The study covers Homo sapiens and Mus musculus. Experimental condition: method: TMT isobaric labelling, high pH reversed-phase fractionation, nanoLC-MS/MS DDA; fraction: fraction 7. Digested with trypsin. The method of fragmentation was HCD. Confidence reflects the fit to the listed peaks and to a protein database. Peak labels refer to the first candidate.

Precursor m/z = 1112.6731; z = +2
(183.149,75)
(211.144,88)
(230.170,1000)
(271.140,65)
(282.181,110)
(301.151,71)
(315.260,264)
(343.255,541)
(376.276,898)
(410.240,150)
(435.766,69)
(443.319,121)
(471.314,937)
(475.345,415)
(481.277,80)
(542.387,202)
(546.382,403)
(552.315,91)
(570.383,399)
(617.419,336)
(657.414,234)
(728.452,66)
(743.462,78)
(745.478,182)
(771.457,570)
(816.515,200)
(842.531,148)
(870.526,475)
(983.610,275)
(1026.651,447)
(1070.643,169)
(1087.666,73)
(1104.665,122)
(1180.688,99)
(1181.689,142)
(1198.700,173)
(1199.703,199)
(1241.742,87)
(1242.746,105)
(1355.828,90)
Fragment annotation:
* 376.276 = y1
* 475.345 = y2
* 546.382 = y3
* 617.419 = y4
* 745.478 = y5
* 816.515 = y6
* 1026.651 = y8
* 1241.742 = y10
* 343.255 = b1
* 471.314 = b2
* 570.383 = b3
* 657.414 = b4
* 771.457 = b5
* 870.526 = b6
* 983.610 = b7
* 1070.643 = b8
* 1198.700 = b9
* 728.452 = y5-NH3
* 1180.688 = b9-H2O
* 315.260 = a1
* 443.319 = a2
* 542.387 = a3
* 743.462 = a5
* 842.531 = a6
* 183.149 = int PL-CO
* 211.144 = int PL
* 271.140 = int AQA
* 282.181 = int PLA
* 301.151 = int VSN
* 410.240 = int QPLA
* 481.277 = int PLAQA
* 552.315 = int PLAQAA
* 230.170 = whole tag
* 1181.689 = b9-H2O 13C
* 1199.703 = b9 13C
* 1242.746 = y10 13C
Shortlist:
- (tmt)-LQVSNVLSQPLAQAAVK(tmt), 99%
PTMs: a TMT 6/10/11-plex tag on the N-terminus and a TMT 6/10/11-plex tag on K17
Molecular formula: C94[13C]8H176N24[15N]2O28
Calculated mass: 2223.3356 Da
Precursor mass error: -1.8 ppm
Bonds covered: 15 of 16
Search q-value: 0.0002
Protein match: Dolichyl-diphosphooligosaccharide--protein glycosyltransferase subunit 2 (Rpn2, Q9DBG6)
Residues: 290-306
Species: Mus musculus
Precursor neutral mass: 2223.332 Da
Order not shown by the fragments: P10-L11